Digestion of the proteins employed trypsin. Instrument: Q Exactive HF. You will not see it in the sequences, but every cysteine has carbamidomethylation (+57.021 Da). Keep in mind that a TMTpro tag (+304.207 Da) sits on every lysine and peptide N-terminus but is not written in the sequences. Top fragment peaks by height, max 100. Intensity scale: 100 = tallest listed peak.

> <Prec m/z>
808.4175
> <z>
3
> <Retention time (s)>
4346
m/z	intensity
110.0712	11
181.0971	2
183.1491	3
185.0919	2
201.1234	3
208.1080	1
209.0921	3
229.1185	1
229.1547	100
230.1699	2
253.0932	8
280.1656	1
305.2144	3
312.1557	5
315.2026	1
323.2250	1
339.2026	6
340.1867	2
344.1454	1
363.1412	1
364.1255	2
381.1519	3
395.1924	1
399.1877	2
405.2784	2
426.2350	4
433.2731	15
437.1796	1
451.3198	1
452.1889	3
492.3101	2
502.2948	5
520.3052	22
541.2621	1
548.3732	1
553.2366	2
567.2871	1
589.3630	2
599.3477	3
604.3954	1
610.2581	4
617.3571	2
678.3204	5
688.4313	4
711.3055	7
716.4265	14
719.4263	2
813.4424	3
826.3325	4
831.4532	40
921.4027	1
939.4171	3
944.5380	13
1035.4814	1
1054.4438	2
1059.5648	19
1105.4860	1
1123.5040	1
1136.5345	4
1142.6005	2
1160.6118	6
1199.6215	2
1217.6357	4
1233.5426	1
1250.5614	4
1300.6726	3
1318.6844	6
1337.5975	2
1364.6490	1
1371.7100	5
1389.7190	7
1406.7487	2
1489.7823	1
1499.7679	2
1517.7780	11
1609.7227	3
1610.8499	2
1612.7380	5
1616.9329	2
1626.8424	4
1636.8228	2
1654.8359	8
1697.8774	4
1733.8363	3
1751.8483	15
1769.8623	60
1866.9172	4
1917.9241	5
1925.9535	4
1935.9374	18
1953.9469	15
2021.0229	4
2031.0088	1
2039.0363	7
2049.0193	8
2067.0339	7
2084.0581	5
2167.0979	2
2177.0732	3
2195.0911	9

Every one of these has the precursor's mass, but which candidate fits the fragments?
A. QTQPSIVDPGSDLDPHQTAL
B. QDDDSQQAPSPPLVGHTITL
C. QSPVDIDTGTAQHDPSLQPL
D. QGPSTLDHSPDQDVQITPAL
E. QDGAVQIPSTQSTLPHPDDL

Candidate C. Matches (b and y ions) = 1 for A, 1 for B, 19 for C, 1 for D and 2 for E.

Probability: 0.99
Assigned peaks: H immonium = 110.07 | internal SP = 185.09 | internal SL = 201.12 | internal DI = 229.12 | y2 = 229.15 | internal HD = 253.09 | tag ion = 305.21 | internal PVD = 312.16 | y3-H2O = 339.20 | y3-NH3 = 340.19 | internal DID = 344.15 | internal QHD = 381.15 | internal SPVD = 399.19 | a1 = 405.28 | internal PSLQ = 426.24 | b1 = 433.27 | internal HDPS = 437.18 | internal AQHD = 452.19 | a2 = 492.31 | b2-H2O = 502.29 | b2 = 520.31 | a3 = 589.36 | b3-H2O = 599.35 | b3 = 617.36 | a4 = 688.43 | b4 = 716.43 | b5-H2O = 813.44 | b5 = 831.45 | b6 = 944.54 | b7 = 1059.56 | b8-H2O = 1142.60 | b8 = 1160.61 | b9-H2O = 1199.62 | b9 = 1217.64 | b10-H2O = 1300.67 | b10 = 1318.68 | b11-H2O = 1371.71 | b11 = 1389.72 | a12 = 1489.78 | b12-H2O = 1499.77 | b12 = 1517.78 | a13 = 1626.84 | b13-H2O = 1636.82 | b13 = 1654.84 | b14-H2O = 1751.85 | b14 = 1769.86 | b15 = 1866.92 | a16 = 1925.95 | b16-H2O = 1935.94 | b16 = 1953.95 | a17 = 2039.04 | b17-H2O = 2049.02 | b17 = 2067.03 | a18 = 2167.10 | b18-H2O = 2177.07 | b18 = 2195.09